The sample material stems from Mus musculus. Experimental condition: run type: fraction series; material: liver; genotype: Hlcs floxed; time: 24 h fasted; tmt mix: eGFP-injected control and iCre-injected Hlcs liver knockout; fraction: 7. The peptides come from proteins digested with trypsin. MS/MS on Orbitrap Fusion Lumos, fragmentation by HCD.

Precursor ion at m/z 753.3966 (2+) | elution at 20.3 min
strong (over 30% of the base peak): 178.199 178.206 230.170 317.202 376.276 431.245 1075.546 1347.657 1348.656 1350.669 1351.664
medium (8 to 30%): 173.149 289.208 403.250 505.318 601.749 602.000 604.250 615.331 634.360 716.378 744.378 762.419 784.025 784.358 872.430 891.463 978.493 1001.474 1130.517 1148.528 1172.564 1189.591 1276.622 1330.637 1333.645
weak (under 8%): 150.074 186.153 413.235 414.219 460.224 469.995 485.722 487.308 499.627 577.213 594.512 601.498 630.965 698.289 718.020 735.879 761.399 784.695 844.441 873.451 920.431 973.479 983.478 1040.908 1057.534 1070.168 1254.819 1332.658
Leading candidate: [TMT6plex]-SNPSEQEEK[TMT6plex] - secure
PTMs: a TMT 6/10/11-plex tag on the N-terminus and a TMT 6/10/11-plex tag on K9; Elemental formula: C57[13C]8H106N14[15N]2O24; Calculated monoisotopic mass: 1504.7775 Da; Error: +0.8 ppm; Cleavages seen: 8 of 8; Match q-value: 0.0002
Annotated peaks:
1075.546,y7
230.170,whole tag
431.245,b2
376.276,y1
317.202,b1
1001.474,b7
1130.517,b8
505.318,y2
744.378,b5
403.250,a2
1189.591,y8
872.430,b6
762.419,y4
978.493,y6
615.331,b4
634.360,y3
891.463,y5
289.208,a1
1172.564,y8-NH3
716.378,a5
413.235,b2-H2O
414.219,b2-NH3
844.441,a6
973.479,a7
1057.534,y7-H2O
487.308,y2-H2O
873.451,y5-H2O